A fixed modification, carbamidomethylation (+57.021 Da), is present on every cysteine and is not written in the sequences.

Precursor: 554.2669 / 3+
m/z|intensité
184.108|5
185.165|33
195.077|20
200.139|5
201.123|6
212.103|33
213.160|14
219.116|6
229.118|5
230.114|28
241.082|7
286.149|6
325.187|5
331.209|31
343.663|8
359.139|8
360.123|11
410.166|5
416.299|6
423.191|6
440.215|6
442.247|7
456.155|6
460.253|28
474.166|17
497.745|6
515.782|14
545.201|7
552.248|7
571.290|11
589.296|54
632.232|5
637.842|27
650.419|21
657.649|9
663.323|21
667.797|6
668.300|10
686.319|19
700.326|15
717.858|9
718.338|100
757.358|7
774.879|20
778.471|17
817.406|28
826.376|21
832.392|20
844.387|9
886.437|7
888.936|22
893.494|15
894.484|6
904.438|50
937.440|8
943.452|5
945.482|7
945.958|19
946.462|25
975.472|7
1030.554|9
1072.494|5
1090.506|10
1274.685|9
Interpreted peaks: 331.21 is y3, 460.25 is y4, 589.30 is y5, 718.34 is y6, 817.41 is y7, 904.44 is y8, 975.47 is y9, 1090.51 is y10, 667.80 is y12^2+, 213.16 is b2, 571.29 is b6, 686.32 is b7, 757.36 is b8, 844.39 is b9, 943.45 is b10, 1072.49 is b11, 442.25 is y4-18, 286.15 is y5-18^2+, 700.33 is y6-18, 886.44 is y8-18, 826.38 is b9-18, 185.17 is a2, 201.12 is internal VE-28, 212.10 is internal GGP, 229.12 is internal VE, 359.14 is internal GGPM[+15.9949], 360.12 is internal PM[+15.9949]D
Peptide: LVGGPM[+15.9949]DASVEEEGVR [99%]
Chemical formula: C68H113N19O27S
Matched intensity: 55%
Source protein: Cystatin-C (CST3, P01034)
Species: Homo sapiens
Observed mass: 1659.779 Da
Looks chimeric with: TQPNLDNCPFHDQPHLKR [z=4] - 230.11 is b2, 416.30 is y3, 778.47 is y6, 893.49 is y7, 1030.55 is y8, 1274.69 is y10

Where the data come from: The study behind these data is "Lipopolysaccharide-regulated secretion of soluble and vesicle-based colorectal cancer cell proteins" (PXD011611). The sample analysed here came from Homo sapiens. The protease used was trypsin. Note that the data were acquired on Q Exactive with HCD fragmentation.